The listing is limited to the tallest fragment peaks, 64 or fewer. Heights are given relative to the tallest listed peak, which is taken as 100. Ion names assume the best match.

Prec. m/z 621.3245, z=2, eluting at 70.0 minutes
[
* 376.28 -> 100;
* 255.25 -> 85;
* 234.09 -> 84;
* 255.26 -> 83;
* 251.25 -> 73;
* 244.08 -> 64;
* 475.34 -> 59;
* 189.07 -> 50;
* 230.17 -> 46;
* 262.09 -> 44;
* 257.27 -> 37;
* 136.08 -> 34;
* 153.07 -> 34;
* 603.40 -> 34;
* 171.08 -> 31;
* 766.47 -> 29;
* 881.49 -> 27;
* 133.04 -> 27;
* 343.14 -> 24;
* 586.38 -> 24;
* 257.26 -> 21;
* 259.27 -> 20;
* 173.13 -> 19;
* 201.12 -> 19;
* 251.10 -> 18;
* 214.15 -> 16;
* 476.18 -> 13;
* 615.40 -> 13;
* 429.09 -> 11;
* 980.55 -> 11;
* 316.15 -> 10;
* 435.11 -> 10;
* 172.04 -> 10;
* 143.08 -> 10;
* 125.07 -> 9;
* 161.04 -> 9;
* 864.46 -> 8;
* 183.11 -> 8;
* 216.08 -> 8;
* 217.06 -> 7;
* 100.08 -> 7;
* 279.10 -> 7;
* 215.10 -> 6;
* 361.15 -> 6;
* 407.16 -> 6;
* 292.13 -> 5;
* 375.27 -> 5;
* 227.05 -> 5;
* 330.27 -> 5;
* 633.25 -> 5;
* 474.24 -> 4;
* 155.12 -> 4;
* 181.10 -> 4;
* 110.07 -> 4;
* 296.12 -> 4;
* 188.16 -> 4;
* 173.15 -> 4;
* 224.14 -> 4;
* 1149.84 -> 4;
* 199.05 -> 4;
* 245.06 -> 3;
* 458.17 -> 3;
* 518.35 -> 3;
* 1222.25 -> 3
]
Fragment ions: y1 +K(tmt) = 376.28; y2 +V = 475.34; y3 +Q = 603.40; y4 +Y = 766.47; y5 +D = 881.49; y6 +V = 980.55; b2 +C(cam)T = 262.09; b3 +V = 361.15; b4 +D = 476.18; y3-NH3 = 586.38; y5-NH3 = 864.46; b2-H2O = 244.08; b3-H2O = 343.14; b4-H2O = 458.17; a1 = 133.04; a2 = 234.09; int. TV-CO = 173.13; int. TV-H2O = 183.11; int. TV = 201.12; int. VD = 215.10; int. DY-CO = 251.10; int. DY = 279.10; int. YQ = 292.13; int. TVD = 316.15; int. DYQ = 407.16; imm(Y) = 136.08; tag ion = 230.17
Proposed peptide: C(cam)TVDYQVK(tmt) (99%)
Modified residues: carbamidomethylation on C1 and a TMT 6/10/11-plex tag on K8
Formula: C51[13C]4H89N12[15N]O17S
Theoretical neutral mass: 1240.6325 Da
Matched intensity: 54%
Bond coverage: 6 of 7
Protein: Carboxymethylenebutenolidase homolog (A0A3Q2DTG9)
Measured neutral mass: 1240.634 Da
Residues whose order the peaks leave open: C1-T2

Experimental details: Organism: Cyprinodon variegatus. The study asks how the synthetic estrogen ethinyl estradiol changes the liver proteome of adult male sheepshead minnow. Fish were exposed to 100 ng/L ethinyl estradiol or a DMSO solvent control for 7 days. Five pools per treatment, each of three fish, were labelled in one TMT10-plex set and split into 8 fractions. The sample: run type: fraction series; material: liver; sex: male; TMT mix: 5 ethinyl estradiol 100 ng/L pools and 5 solvent control (DMSO) pools; time: 7 days exposure. Digest: trypsin. Instrument used: LTQ Orbitrap Elite.